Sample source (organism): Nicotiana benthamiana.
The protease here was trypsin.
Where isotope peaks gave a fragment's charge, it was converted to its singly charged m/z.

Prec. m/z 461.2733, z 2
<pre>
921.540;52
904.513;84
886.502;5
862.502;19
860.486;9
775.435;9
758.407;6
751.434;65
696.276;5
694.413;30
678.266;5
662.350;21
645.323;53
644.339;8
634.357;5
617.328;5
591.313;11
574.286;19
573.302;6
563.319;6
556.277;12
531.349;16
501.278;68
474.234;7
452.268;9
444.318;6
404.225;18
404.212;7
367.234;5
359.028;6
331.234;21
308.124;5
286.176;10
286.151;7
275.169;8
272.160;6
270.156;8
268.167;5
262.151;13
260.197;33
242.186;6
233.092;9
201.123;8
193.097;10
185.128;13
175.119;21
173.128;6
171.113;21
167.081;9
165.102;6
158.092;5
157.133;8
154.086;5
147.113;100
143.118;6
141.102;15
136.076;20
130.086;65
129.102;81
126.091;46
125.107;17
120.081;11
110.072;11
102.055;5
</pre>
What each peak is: y_1 at 147.113, y_2 at 260.197, y_3 at 331.234, y_4 at 444.318, y_5 at 531.349, y_6 at 694.413, y_7 at 751.434, b_1 at 171.113, b_5 at 591.313, b_6 at 662.350, b_7 at 775.435, y_1-H2O at 129.102, y_1-NH3 at 130.086, y_2-H2O at 242.186, b_5-H2O at 573.302, b_5-NH3 at 574.286, b_6-H2O at 644.339, b_6-NH3 at 645.323, b_7-NH3 at 758.407, a_1 at 143.118, a_5 at 563.319, a_6 at 634.357, parent-H2O(2+) at 452.268, parent at 921.540, internal IA-CO at 157.133, internal SI-CO at 173.128, internal IA at 185.128, internal SI at 201.123, internal SIA at 272.160, internal GYS at 308.124, imm Y at 136.076
ID: (ac)-KGYSIALK
Estimated confidence: probable, 90%
PTMs: acetylation on the N-terminus; Elemental formula: C43H72N10O12; Calculated monoisotopic mass: 920.5331 Da; Mass error: -1.2 ppm; Backbone bonds with an ion: 7 of 7; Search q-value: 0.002; From protein: Large ribosomal subunit protein bL32c (rpl32, Q3C1N8); Location: 23-30; Measured neutral mass: 920.532 Da